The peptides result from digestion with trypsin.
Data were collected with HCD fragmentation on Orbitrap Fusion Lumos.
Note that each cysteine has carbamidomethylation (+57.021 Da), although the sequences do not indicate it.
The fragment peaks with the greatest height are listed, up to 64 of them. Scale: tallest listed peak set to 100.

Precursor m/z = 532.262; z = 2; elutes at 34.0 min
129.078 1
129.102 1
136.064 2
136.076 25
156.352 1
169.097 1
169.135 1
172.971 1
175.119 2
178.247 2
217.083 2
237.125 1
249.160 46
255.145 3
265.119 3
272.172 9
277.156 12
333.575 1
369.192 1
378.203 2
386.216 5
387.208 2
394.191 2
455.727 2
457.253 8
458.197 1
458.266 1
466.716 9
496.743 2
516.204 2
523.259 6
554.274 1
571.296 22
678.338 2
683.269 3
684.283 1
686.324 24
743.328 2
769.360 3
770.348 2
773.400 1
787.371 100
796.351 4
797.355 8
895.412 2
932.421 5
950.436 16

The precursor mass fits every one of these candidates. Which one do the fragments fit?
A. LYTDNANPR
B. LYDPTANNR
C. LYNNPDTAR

Answer: A

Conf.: 0.99
Interpreted peaks:
y1	175.119
y2	272.172
y3	386.216
y4	457.253
y5	571.296
y6	686.324
y7	787.371
y7^2+	394.191
y8	950.436
b2	277.156
b3	378.203
y2-NH3	255.145
y3-NH3	369.192
y5-NH3	554.274
y7-H2O	769.360
y7-NH3	770.348
y8-H2O	932.421
y8-H2O^2+	466.716
a2	249.160
prec-H2O^2+	523.259
TD internal	217.083
YT-CO internal	237.125
YT internal	265.119
Imm-Y	136.076